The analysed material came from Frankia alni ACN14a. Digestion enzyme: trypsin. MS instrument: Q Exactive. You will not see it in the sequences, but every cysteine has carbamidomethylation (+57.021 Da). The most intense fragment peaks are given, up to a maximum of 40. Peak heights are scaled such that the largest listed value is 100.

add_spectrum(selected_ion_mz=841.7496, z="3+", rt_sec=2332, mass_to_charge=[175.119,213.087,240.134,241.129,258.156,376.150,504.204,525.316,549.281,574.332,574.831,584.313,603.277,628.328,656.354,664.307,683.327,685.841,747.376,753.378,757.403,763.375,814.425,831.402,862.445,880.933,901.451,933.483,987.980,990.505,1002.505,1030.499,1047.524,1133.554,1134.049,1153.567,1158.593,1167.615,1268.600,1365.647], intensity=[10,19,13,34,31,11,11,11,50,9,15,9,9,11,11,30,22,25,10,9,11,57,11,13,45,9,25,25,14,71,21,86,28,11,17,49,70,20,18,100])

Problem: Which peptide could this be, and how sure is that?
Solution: {"TRPGIMTGSEKPDYGAVVDICTR": 0.99}

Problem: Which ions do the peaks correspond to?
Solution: 1365.647 y12, 1030.499 b10, 990.505 y9, 1158.593 b11, 763.375 y6, 549.281 y4, 1153.567 y10, 862.445 y7, 241.129 b2-NH3, 258.156 b2, 664.307 y5, 685.841 b13^2, 901.451 b9, 933.483 y8, 683.327 y12^2, 1002.505 a10, 213.087 int. PD, 1268.600 y11, 1134.049 y21^2 13C, 987.980 b19^2, 831.402 b16^2, 656.354 b6, 1133.554 y21^2, 814.425 b8, 525.316 b5, 376.150 int. PDY, 628.328 b12^2, 757.403 b7, 175.119 y1, 747.376 y13^2, 880.933 b17^2, 603.277 int. PDYGAV

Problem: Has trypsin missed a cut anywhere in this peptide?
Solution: No.

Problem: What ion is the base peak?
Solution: m/z 1365.647, ion y12, the last 12 residues (PDYGAVVDICTR), charge 1+.

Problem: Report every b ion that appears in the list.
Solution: b2, b5, b6, b7, b8, b9, b10, b11, b12, b13, b16, b17 and b19.

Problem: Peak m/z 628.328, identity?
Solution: m/z 628.328 is due to b12^2, that is, the first 12 residues (TRPGIMTGSEKP), charge 2+.